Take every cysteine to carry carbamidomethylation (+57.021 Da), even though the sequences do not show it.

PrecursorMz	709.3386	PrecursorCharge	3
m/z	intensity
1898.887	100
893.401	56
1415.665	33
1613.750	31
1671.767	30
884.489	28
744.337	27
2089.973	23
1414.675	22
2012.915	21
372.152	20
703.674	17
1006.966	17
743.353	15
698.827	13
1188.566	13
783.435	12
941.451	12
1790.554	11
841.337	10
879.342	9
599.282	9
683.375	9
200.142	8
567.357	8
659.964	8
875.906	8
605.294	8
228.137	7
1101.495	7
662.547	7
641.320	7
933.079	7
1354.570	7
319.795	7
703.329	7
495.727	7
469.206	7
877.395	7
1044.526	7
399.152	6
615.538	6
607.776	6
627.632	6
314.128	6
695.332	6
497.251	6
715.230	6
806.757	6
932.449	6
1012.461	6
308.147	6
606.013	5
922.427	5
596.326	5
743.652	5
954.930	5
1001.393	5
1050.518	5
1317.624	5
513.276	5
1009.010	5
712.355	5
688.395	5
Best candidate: INLN(deam)GGAAPESGCTTDLIGHK - 0.85; alternatively something else - 0.15
Mods: deamidation on N4; Elemental formula: C88H144N26O33S; Theoretical neutral mass: 2125.0110 Da; Bond coverage: 12 of 20
Peaks accounted for: {"a2": 200.142, "b2": 228.137, "b5": 513.276, "y5": 567.357, "b7": 641.320, "b8-17": 695.332, "y13-18(2+)": 698.827, "precursor-18(3+)": 703.329, "precursor-17(3+)": 703.674, "b8": 712.355, "y14(2+)": 743.353, "y7": 783.435, "y8": 884.489, "y18(2+)": 893.401, "y19-17(2+)": 941.451, "y20(2+)": 1006.966, "y9": 1044.526, "y11": 1188.566, "y12": 1317.624, "y13": 1414.675, "y16": 1613.750, "y19": 1898.887, "y20": 2012.915}

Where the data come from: Proteins were proteolysed with trypsin. The mass spectrometer used for acquisition was timsTOF Pro.